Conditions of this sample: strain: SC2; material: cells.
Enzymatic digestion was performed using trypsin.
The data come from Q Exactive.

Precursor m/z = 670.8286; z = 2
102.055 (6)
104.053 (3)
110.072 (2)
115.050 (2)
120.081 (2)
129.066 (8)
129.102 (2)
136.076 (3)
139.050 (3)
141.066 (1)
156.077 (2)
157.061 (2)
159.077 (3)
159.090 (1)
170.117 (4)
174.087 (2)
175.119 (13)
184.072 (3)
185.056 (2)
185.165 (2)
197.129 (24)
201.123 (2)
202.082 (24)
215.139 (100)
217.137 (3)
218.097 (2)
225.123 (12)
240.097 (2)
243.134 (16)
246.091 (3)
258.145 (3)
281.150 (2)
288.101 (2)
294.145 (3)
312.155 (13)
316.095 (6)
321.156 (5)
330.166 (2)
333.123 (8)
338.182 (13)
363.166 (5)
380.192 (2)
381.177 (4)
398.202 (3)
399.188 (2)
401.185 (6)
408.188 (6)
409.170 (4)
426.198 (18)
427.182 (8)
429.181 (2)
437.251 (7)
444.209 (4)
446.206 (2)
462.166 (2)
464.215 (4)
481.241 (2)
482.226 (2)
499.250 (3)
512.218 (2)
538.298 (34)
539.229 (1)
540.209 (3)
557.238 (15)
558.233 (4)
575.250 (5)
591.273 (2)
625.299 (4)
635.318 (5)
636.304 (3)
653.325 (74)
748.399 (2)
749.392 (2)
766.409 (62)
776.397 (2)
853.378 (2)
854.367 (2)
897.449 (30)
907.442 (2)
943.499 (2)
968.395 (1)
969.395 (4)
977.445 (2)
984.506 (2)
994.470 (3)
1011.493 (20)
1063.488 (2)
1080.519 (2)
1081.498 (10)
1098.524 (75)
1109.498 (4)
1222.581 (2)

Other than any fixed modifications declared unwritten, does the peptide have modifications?
No reportable modification.

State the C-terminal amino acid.
Arginine, i.e. R.

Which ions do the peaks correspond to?
a1 = 102.055, immonium M = 104.053, immonium Y = 136.076, int. SN-CO = 174.087, y1 = 175.119, int. SN-H2O = 184.072, int. IS = 201.123, int. SN = 202.082, a2 = 215.139, int. NM-CO = 218.097, b2-H2O = 225.123, b2 = 243.134, int. NM = 246.091, b3-H2O = 312.155, y2-NH3 = 321.156, b3 = 330.166, int. SNM = 333.123, y2 = 338.182, b4-H2O = 426.198, b4-NH3 = 427.182, y3 = 437.251, b4 = 444.209, int. ISNM = 446.206, y4 = 538.298, b5-H2O = 557.238, b5 = 575.250, y5-H2O = 635.318, y5-NH3 = 636.304, y5 = 653.325, y6-H2O = 748.399, y6 = 766.409, y7 = 897.449, y8-NH3 = 994.470, y8 = 1011.493, y9-H2O = 1080.519, y9-NH3 = 1081.498, y9 = 1098.524

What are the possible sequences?
#1 EISNMIDTVYR, 99%